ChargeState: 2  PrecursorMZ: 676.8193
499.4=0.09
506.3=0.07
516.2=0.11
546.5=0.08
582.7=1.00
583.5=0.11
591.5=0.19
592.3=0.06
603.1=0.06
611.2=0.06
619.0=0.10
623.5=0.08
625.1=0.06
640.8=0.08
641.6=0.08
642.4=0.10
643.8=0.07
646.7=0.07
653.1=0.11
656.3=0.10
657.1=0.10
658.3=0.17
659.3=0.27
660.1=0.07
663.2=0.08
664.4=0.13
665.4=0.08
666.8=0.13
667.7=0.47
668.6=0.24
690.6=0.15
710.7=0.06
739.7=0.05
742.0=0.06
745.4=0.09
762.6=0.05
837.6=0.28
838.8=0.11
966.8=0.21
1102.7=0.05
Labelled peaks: 591.5 = y5+; 690.6 = y6+ +V; 837.6 = y7+ +F; 966.8 = y8+ +E; 762.6 = b7+; 499.4 = b5-NH3+; 745.4 = b7-NH3+; 1102.7 = b10-NH3+; 667.7 = precursor-H2O++; 592.3 = y5+ iso1; 838.8 = y7+ iso1
Possible sequences:
1) SGNQEFVDELSK	fairly confident
PTMs: none | Elemental formula: C57H89N15O23 | Theoretical neutral mass: 1351.6256 Da | Precursor error: -1.1 ppm | Explained intensity: 32% | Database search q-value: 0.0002 | Observed mass: 1351.624 Da

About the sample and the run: The sample was prepared from Selaginella moellendorffii. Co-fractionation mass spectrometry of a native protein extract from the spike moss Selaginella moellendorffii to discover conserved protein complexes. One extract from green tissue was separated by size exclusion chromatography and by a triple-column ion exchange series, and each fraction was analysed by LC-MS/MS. Enzymatic digestion was performed using trypsin. Run on Orbitrap Fusion Lumos. MS2 resolution: low (0.5 m/z tolerance).